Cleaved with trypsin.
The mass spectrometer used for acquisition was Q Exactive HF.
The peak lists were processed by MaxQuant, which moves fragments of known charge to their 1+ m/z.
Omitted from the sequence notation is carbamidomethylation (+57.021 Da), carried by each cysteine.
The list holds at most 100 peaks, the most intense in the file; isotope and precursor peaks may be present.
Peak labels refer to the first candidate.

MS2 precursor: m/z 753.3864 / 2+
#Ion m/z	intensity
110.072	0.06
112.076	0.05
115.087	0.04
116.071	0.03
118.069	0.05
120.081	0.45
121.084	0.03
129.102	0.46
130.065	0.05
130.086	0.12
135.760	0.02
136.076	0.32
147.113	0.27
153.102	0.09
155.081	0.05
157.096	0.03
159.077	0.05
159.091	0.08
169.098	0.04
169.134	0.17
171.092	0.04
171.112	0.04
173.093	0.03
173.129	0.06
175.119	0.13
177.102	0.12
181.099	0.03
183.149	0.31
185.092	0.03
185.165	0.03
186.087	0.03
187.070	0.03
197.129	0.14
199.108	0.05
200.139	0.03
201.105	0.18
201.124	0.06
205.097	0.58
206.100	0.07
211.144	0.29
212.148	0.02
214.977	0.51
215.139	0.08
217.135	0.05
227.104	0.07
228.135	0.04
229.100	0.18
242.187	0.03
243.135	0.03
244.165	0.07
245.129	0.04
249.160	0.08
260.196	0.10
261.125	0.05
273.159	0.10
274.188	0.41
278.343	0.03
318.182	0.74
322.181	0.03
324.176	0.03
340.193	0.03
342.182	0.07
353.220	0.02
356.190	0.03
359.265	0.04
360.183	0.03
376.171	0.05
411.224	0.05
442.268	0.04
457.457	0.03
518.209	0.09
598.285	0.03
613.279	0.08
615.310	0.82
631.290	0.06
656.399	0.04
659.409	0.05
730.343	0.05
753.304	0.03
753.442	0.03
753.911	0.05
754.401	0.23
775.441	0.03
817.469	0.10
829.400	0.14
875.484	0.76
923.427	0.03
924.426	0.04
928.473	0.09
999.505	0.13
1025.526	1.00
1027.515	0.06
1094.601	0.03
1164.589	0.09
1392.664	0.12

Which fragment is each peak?
y1 = 175.119; y2 = 274.188; y5 = 615.310; y6 = 730.343; y7 = 829.400; y8 = 928.473; y9 = 1025.526; b2 = 205.097; b3 = 318.182; y5-NH3 = 598.285; a2 = 177.102; int. PV-CO = 169.134; int. PV = 197.129; int. PE-CO = 199.108; int. PE = 227.104; int. YP = 261.125; int. PVVD = 411.224; immonium F = 120.081; immonium Y = 136.076; immonium F M+1 = 121.084; b2 M+1 = 206.100

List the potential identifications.
GFLYPVVDPEDVR (99%)

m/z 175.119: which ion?
m/z 175.119 is labelled y1, which refers to the last residue (R), charge 1+.

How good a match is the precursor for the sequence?
The error is +1.4 ppm relative to the theoretical m/z of 753.3854.